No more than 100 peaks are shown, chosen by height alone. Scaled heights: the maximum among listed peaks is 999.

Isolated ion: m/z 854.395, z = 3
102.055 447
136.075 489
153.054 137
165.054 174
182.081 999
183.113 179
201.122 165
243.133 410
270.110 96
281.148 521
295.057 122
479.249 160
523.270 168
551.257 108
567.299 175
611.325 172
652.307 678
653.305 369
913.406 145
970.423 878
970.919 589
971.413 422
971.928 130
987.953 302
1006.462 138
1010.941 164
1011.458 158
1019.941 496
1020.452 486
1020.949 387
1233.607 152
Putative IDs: {"IADNHTPK[GG]ELGM[Oxidation]EEEDVIEVY": 0.90}
Modifications: a diglycine remnant of ubiquitin on K8 and oxidation on M12
Theoretical neutral mass: 2560.1639 Da
Intensity explained: 70%
Bond coverage: 7 of 20
Protein match: Small ubiquitin-related modifier 1 (SUMO1, P63165)
Organism: Homo sapiens
Precursor neutral mass: 2560.163 Da
Peptide ends: one end was not made by the enzyme
Stretches of unproven order: I1-H5, P7-L10, G11-D16, I18-E19
Assignments: 182.081 (y(1)) | 281.148 (y(2)) | 523.270 (y(4)) | 551.257 (b(5)) | 652.307 (b(6)) | 1233.607 (b(10)) | 970.423 (b(16)²⁺) | 1019.941 (b(17)²⁺) | 1010.941 (b(17)-H2O²⁺) | 1011.458 (b(17)-NH3²⁺) | 243.133 (int(EL)) | 102.055 (Imm-E) | 136.075 (Imm-Y) | 653.305 (b(6) isotope) | 970.919 (b(16)²⁺ isotope) | 971.413 (b(16)²⁺ 2nd isotope)

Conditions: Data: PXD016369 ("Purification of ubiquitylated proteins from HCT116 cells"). Species sampled: Homo sapiens. Protein digestion was performed with trypsin. Run on Q Exactive.